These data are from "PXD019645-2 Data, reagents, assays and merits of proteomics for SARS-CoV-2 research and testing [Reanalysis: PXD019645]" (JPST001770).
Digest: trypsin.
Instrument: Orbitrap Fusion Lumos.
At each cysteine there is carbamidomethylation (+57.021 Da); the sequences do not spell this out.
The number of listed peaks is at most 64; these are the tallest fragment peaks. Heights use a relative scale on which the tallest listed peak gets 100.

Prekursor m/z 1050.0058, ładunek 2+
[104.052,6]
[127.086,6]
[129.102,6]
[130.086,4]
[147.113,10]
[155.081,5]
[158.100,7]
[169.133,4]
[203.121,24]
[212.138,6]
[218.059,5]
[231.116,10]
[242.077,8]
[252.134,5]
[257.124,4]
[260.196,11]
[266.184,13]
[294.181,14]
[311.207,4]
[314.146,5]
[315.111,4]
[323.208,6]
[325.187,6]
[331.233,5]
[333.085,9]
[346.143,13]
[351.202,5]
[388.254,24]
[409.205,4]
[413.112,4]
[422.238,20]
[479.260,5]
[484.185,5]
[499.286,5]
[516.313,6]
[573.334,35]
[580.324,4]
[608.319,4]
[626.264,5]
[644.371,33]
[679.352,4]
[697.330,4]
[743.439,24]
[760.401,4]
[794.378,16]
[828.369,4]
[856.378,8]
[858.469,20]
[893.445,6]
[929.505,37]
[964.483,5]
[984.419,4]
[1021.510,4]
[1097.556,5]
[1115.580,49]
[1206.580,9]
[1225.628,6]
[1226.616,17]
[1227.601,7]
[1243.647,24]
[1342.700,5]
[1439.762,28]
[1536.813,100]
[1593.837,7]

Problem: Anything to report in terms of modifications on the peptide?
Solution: Nope.

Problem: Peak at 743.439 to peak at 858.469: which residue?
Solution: Difference 115.030, in line with aspartate (D) (residue mass 115.027).

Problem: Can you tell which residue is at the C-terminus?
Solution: Lysine (K)

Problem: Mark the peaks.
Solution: [(147.113, "y1 +K"), (260.196, "y2 +L"), (331.233, "y3 +A"), (388.254, "y4 +G"), (516.313, "y5 +Q"), (573.334, "y6 +G"), (644.371, "y7 +A"), (743.439, "y8 +V"), (858.469, "y9 +D"), (929.505, "y10 +A"), (1115.580, "y11 +W"), (1243.647, "y12 +Q"), (1342.700, "y13 +V"), (1439.762, "y14 +P"), (1536.813, "y15 +P"), (1593.837, "y16 +G"), (231.116, "b2 +MV"), (346.143, "b3 +D"), (984.419, "b9"), (129.102, "y1-H2O"), (130.086, "y1-NH3"), (499.286, "y5-NH3"), (1225.628, "y12-H2O"), (1226.616, "y12-NH3"), (760.401, "y15-NH3(2+)"), (203.121, "a2"), (127.086, "internal-GP-CO"), (155.081, "internal-GP"), (218.059, "internal-CG"), (252.134, "internal-GPP"), (257.124, "internal-AGQ"), (294.181, "internal-PPV"), (314.146, "internal-AGQG"), (315.111, "internal-CGP"), (325.187, "internal-PVQ"), (333.085, "internal-DCG"), (351.202, "internal-GPPV"), (422.238, "internal-PPVQ"), (608.319, "internal-PPVQW"), (679.352, "internal-PPVQWA"), (697.330, "internal-PVQWAD"), (104.052, "imm(M)")]

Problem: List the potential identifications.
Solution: MVDCGPPVQWADVAGQGALK 99%